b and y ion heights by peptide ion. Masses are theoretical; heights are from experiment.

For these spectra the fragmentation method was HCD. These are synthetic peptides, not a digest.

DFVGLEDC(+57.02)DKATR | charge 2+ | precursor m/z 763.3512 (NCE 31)
175.119(0.16) (y1)
263.103(0.81) (b2)
276.167(0.06) (y2)
347.204(0.09) (y3)
362.171(0.14) (b3)
419.193(0.25) (b4)
433.195(0.06) (y7++)
475.299(0.18) (y4)
497.717(0.10) (y8++)
532.277(0.03) (b5)
554.259(0.15) (y9++)
582.769(0.70) (y10++)
590.326(0.06) (y5)
632.304(0.62) (y11++)
661.319(0.02) (b6)
705.838(0.18) (y12++)
750.356(0.25) (y6)
865.383(0.39) (y7)
994.426(0.60) (y8)
1107.510(0.18) (y9)
1164.531(1.00) (y10)
1263.600(0.16) (y11)

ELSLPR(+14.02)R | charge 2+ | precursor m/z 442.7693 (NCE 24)
175.119(0.28) (y1)
243.134(0.15) (b2)
278.190(0.03) (y4++)
321.706(0.18) (y5++)
330.166(0.10) (b3)
378.248(1.00) (y6++)
555.373(0.06) (y4)
642.405(0.25) (y5)
710.420(0.21) (b6)

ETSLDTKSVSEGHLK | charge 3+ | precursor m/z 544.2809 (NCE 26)
147.113(0.06) (y1)
231.098(0.09) (b2)
260.197(0.04) (y2)
335.680(0.21) (y6++)
385.214(0.15) (y7++)
454.277(0.12) (y4)
492.777(0.10) (y9++)
543.301(0.39) (y10++)
583.320(0.16) (y5)
600.815(1.00) (y11++)
657.357(0.26) (y12++)
670.352(0.76) (y6)
700.873(0.75) (y13++)
751.396(0.10) (y14++)
769.420(0.05) (y7)
856.452(0.16) (y8)
862.415(0.01) (b8)

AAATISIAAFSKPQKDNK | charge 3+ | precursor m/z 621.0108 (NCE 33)
143.081(0.74) (b2)
147.113(0.09) (y1)
214.119(0.27) (b3)
261.156(0.36) (y2)
315.166(0.23) (b4)
376.183(0.11) (y3)
428.250(0.02) (b5)
429.246(0.03) (y7++)
472.762(0.03) (y8++)
504.278(0.10) (y4)
515.282(0.02) (b6)
546.296(0.09) (y9++)
581.814(0.22) (y10++)
617.333(0.55) (y11++)
628.366(0.01) (b7)
632.336(0.03) (y5)
673.875(0.26) (y12++)
699.404(0.01) (b8)
717.391(1.00) (y13++)
729.389(0.76) (y6)
773.933(0.39) (y14++)
824.457(0.31) (y15++)
857.484(0.13) (y7)
859.975(0.32) (y16++)
895.494(0.05) (y17++)
944.516(0.28) (y8)
1091.584(0.25) (y9)
1162.621(0.23) (y10)
1233.659(0.26) (y11)
1346.743(0.03) (y12)
1433.775(0.07) (y13)